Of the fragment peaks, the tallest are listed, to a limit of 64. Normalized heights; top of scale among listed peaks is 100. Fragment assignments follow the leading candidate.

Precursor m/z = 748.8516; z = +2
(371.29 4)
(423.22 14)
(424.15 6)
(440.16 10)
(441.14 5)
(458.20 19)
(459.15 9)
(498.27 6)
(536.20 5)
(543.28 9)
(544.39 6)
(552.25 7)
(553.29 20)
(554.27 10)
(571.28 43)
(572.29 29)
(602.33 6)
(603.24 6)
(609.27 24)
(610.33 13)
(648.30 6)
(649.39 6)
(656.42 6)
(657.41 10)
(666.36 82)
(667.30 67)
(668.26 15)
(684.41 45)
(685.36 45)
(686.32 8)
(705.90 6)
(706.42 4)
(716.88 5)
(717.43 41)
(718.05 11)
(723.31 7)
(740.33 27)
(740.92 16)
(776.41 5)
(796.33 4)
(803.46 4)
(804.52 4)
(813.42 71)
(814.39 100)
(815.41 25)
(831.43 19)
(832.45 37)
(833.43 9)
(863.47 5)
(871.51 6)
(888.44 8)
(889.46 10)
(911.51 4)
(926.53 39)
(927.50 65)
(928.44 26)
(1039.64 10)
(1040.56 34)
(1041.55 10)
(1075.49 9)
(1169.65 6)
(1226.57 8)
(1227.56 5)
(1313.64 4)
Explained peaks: 423.22 is y(3)+; 609.27 is y(4)+; 813.42 is y(6)+; 927.50 is y(7)+; 1040.56 is y(8)+; 888.44 is b(8)+; 796.33 is y(6)-NH3+; 440.16 is b(4)-NH3+; 552.25 is b(5)-H2O+; 666.36 is b(6)-H2O+; 723.31 is b(7)-H2O+; 1169.65 is b(10)-H2O+; 684.41 is y(11)++ or b(6)+; 610.33 is y(4)+ isotope; 928.44 is y(7)+ isotope; 1041.55 is y(8)+ isotope
Peptide: EDDPLNGFWIYK - secure, 99%
Mods: none
Error: -6.5 ppm
Matched intensity: 36%
Backbone bonds with an ion: 5 of 11
From protein: Hexosyltransferase (AB1Y20_006098, A0AB34J1B2)
Residues: 257-268
Protein's organism: Prymnesium parvum

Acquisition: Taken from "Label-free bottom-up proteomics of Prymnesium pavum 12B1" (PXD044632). Sample source (organism): Prymnesium parvum. Experimental condition: strain: 12B1; material: lyophilized cell pellet; extract: tryptic peptides (urea/SDS lysate). Digestion enzyme: trypsin. Mass spectrometer Orbitrap Fusion, fragmentation CID. MS2 resolution: low (0.5 m/z tolerance).